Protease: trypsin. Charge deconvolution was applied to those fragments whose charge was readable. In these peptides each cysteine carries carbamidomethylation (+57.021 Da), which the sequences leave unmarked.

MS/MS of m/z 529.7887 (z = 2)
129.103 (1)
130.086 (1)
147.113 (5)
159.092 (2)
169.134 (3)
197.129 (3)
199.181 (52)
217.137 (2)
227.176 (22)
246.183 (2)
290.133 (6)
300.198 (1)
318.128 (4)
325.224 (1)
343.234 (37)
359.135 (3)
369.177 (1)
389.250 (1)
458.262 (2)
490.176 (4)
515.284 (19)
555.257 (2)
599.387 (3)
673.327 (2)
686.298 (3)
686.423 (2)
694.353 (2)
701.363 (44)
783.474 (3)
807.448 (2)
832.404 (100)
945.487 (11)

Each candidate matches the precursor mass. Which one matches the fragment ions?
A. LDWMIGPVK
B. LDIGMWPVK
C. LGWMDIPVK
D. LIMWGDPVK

Chosen: D (LIMWGDPVK). b and y ions that find a matching peak: 4 for A, 4 for B, 4 for C and 9 for D.

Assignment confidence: 0.99
Annotation:
147.113 → y1 +K
246.183 → y2 +V
343.234 → y3 +P
458.262 → y4 +D
515.284 → y5 +G
701.363 → y6 +W
832.404 → y7 +M
945.487 → y8 +I
227.176 → b2 +LI
129.103 → y1-H2O
130.086 → y1-NH3
325.224 → y3-H2O
199.181 → a2
169.134 → int(PV-CO)
197.129 → int(PV)
290.133 → int(MW-CO)
318.128 → int(MW)
359.135 → int(WGD)
369.177 → int(GDPV)
490.176 → int(MWGD)
159.092 → immonium W